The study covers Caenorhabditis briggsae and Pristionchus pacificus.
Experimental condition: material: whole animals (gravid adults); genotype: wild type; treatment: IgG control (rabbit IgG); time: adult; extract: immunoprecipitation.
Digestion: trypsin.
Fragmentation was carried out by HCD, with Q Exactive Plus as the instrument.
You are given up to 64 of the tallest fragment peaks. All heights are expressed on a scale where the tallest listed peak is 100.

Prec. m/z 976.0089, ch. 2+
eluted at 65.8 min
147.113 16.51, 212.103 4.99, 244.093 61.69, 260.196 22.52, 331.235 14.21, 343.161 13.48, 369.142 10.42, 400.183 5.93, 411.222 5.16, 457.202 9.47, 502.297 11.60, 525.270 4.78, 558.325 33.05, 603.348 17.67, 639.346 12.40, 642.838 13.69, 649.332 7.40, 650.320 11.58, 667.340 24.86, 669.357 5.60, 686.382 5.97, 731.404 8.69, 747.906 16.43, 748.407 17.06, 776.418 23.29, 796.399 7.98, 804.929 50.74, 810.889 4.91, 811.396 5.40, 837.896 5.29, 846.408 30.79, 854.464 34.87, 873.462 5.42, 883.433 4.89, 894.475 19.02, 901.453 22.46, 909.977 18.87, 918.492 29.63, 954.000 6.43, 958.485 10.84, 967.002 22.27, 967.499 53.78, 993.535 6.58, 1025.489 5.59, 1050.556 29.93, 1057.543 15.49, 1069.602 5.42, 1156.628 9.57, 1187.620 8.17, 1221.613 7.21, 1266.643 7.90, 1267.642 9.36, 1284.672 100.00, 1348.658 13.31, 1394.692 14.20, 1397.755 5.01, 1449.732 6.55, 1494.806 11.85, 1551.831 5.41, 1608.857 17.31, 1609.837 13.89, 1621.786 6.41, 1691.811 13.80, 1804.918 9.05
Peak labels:
147.113 y1 +K
260.196 y2 +L
331.235 y3 +A
502.297 y5 +GN
603.348 y6 +T
731.404 y7 +Q
894.475 y8 +Y
993.535 y9 +V
1050.556 y10 +G
1187.620 y11 +H
1284.672 y12 +P
642.838 y12²⁺
1397.755 y13 +L
1494.806 y14 +P
747.906 y14²⁺
1551.831 y15 +G
776.418 y15²⁺
1608.857 y16 +G
804.929 y16²⁺
854.464 y17²⁺ +V
918.492 y18²⁺ +Q
244.093 b2 +DQ
343.161 b3 +V
400.183 b4 +G
457.202 b5 +G
667.340 b7 +PL
901.453 b9 +PH
958.485 b10 +G
1057.543 b11 +V
1348.658 b13 +YQ
810.889 b16²⁺ +TGN
1691.811 b17 +A
846.408 b17²⁺
1804.918 b18 +L
1267.642 y12-NH3
909.977 y18-NH3²⁺
649.332 b7-H2O
650.320 b7-NH3
883.433 b9-H2O
837.896 b17-NH3²⁺
639.346 a7
873.462 a9
967.002 p-H2O²⁺
967.499 p-NH3²⁺
212.103 int(GGP)
748.407 y14²⁺ iso1
811.396 b16²⁺ iso1
Assignment: DQVGGPLPHGVYQTGNALK (confidence 99%)
Mods: none; Calculated mass: 1949.9959 Da; Intensity explained: 85%; Bonds covered: 17 of 18; Precursor neutral mass: 1950.003 Da